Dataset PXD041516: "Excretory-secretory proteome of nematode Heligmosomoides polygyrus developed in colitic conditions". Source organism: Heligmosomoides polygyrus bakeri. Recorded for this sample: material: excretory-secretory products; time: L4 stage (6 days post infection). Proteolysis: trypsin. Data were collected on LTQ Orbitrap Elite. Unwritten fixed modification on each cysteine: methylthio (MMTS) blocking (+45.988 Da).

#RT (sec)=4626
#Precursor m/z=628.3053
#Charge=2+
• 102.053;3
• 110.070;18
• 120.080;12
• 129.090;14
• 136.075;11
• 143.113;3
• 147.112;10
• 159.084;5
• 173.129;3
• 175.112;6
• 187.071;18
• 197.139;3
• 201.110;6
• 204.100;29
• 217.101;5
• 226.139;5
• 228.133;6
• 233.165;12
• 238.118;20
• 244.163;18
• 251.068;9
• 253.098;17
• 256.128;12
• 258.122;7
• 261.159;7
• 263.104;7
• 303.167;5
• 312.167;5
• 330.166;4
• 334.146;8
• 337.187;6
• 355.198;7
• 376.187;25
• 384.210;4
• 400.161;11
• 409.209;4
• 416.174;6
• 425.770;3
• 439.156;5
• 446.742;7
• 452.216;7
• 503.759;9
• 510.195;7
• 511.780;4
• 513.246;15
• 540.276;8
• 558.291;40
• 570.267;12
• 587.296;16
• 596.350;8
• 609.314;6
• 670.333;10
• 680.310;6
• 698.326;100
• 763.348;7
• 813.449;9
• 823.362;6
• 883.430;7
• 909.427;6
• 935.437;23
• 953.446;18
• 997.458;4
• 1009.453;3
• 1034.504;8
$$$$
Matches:
1. HDFLGQPGTVNA	99%
Error: -2.6 ppm; Explained intensity: 60%; Backbone bonds with an ion: 6 of 11; Source protein: Peptidase family M13 (HPBE_LOCUS53, A0A3P7WLY7); Protein positions: 308-319; Termini: one end was not made by the enzyme
Fragment matches:
ion	m/z
b6+	698.326
y6+	558.291
y2+	204.100
internal-DFL	376.187
b9-H2O+	935.437
internal-PGT-H2O	238.118
y2-NH3+	187.071
b9+	953.446
imm H	110.070
b4+	513.246
internal-FL-CO	233.165
internal-PGT	256.128
imm F	120.080
b5+	570.267
b3+	400.161
a6+	670.333
y6-H2O+	540.276
b10-H2O+	1034.504
internal-PGTV	355.198
internal-DF	263.104
internal-FL	261.159
b6-H2O+	680.310
y3+	303.167